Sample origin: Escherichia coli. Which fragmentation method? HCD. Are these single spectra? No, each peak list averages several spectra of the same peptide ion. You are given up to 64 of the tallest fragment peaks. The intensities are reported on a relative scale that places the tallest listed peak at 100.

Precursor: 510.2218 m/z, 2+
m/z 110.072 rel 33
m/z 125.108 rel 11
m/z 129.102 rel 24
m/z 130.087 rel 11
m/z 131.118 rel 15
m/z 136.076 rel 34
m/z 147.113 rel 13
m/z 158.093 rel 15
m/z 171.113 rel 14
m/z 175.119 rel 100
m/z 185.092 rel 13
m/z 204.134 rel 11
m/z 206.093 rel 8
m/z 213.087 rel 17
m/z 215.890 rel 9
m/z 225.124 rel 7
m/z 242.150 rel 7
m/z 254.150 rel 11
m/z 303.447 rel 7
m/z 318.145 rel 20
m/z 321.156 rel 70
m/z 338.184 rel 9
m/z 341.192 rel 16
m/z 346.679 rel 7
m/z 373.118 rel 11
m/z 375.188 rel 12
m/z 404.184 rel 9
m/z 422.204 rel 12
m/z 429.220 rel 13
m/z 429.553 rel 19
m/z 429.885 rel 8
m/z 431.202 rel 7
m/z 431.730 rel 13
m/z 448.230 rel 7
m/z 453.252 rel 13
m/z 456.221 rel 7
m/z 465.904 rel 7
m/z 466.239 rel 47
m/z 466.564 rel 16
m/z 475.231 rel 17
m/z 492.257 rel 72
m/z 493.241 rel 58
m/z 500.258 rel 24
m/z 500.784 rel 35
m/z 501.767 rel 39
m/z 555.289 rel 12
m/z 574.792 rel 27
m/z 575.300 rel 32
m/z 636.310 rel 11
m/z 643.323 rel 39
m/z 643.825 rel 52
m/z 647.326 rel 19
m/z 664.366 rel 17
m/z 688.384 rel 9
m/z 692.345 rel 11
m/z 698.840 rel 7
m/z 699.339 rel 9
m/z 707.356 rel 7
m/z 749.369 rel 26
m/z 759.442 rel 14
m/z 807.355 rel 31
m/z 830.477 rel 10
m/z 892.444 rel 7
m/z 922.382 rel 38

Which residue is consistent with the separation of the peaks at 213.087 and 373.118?
Delta = 160.031; match: cysteine (C) with carbamidomethylation (residue mass 160.031).

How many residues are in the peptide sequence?
It contains 8 residues.

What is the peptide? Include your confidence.
PDC(cam)FSTHR
Match probability: 99%
Other candidates: nothing close

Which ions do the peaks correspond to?
immonium H (110.07) | y1-NH3 (158.09) | y1 (175.12) | a2 (185.09) | b2 (213.09) | b3 (373.12) | y6^2 (404.18) | y4 (500.26) | y5 (647.33) | y6 (807.36) | y7 (922.38)

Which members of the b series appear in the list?
b2 and b3.

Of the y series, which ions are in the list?
y1, y4, y5, y6 and y7.

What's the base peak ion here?
Assignment for m/z 175.119: y1, i.e. the last residue (R), charge 1+.